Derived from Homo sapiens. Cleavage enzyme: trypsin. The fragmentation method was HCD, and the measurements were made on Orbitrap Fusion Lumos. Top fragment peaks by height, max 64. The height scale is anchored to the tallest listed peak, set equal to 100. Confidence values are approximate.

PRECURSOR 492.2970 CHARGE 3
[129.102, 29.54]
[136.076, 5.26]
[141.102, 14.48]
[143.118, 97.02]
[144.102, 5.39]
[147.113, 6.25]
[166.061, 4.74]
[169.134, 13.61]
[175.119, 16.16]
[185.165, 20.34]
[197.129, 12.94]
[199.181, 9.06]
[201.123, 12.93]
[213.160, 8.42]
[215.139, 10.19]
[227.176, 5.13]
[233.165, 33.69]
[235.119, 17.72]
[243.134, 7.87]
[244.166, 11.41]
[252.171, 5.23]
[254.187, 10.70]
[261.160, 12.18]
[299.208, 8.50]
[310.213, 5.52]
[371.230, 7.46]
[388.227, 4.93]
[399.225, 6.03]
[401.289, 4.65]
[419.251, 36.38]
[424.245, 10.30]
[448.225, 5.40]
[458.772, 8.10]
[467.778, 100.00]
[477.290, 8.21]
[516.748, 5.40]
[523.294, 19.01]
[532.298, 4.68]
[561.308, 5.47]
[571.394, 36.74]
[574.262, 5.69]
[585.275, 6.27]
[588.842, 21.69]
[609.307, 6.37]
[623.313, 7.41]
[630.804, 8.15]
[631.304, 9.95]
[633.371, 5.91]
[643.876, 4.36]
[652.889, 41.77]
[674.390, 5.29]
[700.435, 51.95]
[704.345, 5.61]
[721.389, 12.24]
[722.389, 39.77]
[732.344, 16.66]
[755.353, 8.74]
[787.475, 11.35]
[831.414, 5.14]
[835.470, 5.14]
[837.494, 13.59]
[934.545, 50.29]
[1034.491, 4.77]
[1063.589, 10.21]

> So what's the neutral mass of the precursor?
The calculation (m/z − 1.00728) × 3 returns 1473.869 Da.

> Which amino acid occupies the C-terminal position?
That is arginine (R).

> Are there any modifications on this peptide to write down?
Yes, it bears carbamidomethylation on the N-terminus.

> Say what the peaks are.
m/z 141.102: b2-H2O^2+
m/z 143.118: a1
m/z 175.119: y1
m/z 199.181: internal-LL-CO
m/z 215.139: internal-LE-CO
m/z 227.176: internal-LL
m/z 235.119: internal-PH
m/z 243.134: internal-LE
m/z 299.208: b2
m/z 371.230: internal-KLE
m/z 388.227: b6^2+
m/z 401.289: y3
m/z 419.251: y7^2+
m/z 458.772: y8-H2O^2+
m/z 467.778: y8^2+
m/z 523.294: y9-H2O^2+
m/z 532.298: y9^2+
m/z 571.394: y5
m/z 588.842: y10^2+
m/z 652.889: y11^2+
m/z 700.435: y6
m/z 837.494: y7
m/z 934.545: y8
m/z 1063.589: y9

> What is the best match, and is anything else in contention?
[+57.0215]-LKLEPHEGLLLR (highly likely)

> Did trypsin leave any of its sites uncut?
The number of missed sites is 1: after K2.

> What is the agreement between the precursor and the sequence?
Using the theoretical m/z of 492.2962, one obtains an error of +1.6 ppm.